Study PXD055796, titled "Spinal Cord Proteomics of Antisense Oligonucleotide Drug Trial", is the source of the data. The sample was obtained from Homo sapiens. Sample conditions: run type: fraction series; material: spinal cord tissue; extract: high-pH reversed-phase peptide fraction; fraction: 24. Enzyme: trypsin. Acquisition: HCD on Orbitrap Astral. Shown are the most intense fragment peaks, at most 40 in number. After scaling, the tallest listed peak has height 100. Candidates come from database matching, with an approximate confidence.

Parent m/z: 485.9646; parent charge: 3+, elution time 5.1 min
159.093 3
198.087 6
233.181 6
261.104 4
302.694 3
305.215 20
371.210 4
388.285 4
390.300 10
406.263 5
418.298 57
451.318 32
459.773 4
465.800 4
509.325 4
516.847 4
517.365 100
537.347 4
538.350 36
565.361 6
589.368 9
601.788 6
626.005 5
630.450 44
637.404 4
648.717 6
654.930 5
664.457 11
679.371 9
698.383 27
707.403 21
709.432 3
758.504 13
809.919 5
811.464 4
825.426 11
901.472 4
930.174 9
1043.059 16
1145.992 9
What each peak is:
451.32,y1 +K[+304.2071]
538.35,y2 +S
698.38,y3 +C[+57.0215]
418.30,b1 +[+304.2071]-I
517.37,b2 +V
630.45,b3 +I
758.50,b4 +Q
390.30,a1
305.22,cleaved tag
Leading candidate: [+304.2071]-IVIQC[+57.0215]SK[+304.2071]
Certainty: 99%
Not ruled out: none
Mods: a TMTpro tag on the N-terminus, carbamidomethylation on C5 and a TMTpro tag on K7
Formula: C52[13C]14H116N12[15N]4O17S
Error: -3.9 ppm
Cleavages seen: 6 of 6
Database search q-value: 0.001
Taxon: Homo sapiens
Measured neutral mass: 1454.872 Da
Residues the ladder does not order: none